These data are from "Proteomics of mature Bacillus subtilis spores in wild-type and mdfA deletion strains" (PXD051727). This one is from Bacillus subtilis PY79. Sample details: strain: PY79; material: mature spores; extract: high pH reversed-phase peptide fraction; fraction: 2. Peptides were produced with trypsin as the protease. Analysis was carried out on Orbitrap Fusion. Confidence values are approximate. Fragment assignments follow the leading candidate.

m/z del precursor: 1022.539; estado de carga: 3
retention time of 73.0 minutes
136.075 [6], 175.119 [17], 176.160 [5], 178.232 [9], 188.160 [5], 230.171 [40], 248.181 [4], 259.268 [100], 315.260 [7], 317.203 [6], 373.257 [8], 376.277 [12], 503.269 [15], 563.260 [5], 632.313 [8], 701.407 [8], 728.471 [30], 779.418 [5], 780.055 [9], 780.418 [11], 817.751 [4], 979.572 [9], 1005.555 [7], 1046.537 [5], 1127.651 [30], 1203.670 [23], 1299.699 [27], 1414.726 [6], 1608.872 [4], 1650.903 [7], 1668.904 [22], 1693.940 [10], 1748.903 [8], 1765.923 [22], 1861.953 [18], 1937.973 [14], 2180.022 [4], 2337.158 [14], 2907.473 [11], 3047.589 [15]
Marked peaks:
- y1, 175.119
- y3, 373.257
- y6, 728.471
- y11, 1127.651
- y13, 1299.699
- y14, 1414.726
- y17, 1861.953
- b1, 317.203
- b3, 503.269
- b4, 632.313
- b7, 1203.670
- b10, 1650.903
- b11, 1765.923
- b13, 1937.973
- b18, 2337.158
- b11-NH3, 1748.903
- DYQR internal, 563.260
- DEVK[+229.1629] internal, 701.407
- imm. Y, 136.075
- intact tag, 230.171
Candidate sequences: {"[+229.1629]-SADEVK[+229.1629]DYQRN[+0.9840]GDGGGIDLLEVVR isolated at M+1": "90%"}
Modifications: a TMT 6/10/11-plex tag on the N-terminus, a TMT 6/10/11-plex tag on K6 and deamidation on N11; Theoretical neutral mass: 3063.5879 Da; Matched intensity: 55%; Bond coverage: 10 of 23; Protein: NAD-dependent malic enzyme 3 (malS, O34389); Position in protein: 361-384; Organism: Bacillus subtilis; Observed mass: 3064.595 Da (M+1 peak); Residues whose order the peaks leave open: A2-D3, V5-D7, Y8-R10, G12-D13, G14-D18, L19-E21